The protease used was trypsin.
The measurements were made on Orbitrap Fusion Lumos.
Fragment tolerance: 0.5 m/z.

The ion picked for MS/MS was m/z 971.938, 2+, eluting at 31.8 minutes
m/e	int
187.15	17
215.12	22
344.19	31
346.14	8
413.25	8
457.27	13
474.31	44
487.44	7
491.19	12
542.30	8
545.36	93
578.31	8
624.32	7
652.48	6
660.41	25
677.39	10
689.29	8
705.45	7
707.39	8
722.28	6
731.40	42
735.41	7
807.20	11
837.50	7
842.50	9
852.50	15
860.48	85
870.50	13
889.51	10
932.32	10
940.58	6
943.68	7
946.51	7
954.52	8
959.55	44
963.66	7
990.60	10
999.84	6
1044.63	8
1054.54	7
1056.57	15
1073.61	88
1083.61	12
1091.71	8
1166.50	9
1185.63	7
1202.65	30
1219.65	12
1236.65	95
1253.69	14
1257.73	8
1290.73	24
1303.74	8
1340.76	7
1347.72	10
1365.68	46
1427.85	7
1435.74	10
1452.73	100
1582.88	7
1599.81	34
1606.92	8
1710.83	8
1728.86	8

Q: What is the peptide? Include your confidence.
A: DVEFSEYNVEADAPTTR, very high

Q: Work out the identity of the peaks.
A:
1452.73,y13
1236.65,y11
545.36,y5
1073.61,y10
860.48,y8
1365.68,y12
959.55,y9
474.31,y4
731.40,y7
1599.81,y14
344.19,b3
660.41,y6
215.12,b2
187.15,a2
1056.57,y10-NH3
852.50,b7-H2O
457.27,y4-NH3
870.50,b7
1219.65,y11-NH3
491.19,b4
1083.61,b9
1347.72,y12-H2O
1435.74,y13-NH3
842.50,y8-H2O or a7
1710.83,y15-H2O
689.29,b6-H2O
578.31,b5
1728.86,y15
707.39,b6
1582.88,y14-NH3

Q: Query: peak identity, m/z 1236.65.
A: The signal at m/z 1236.65 is annotated y11: the last 11 residues (YNVEADAPTTR), charge 1+.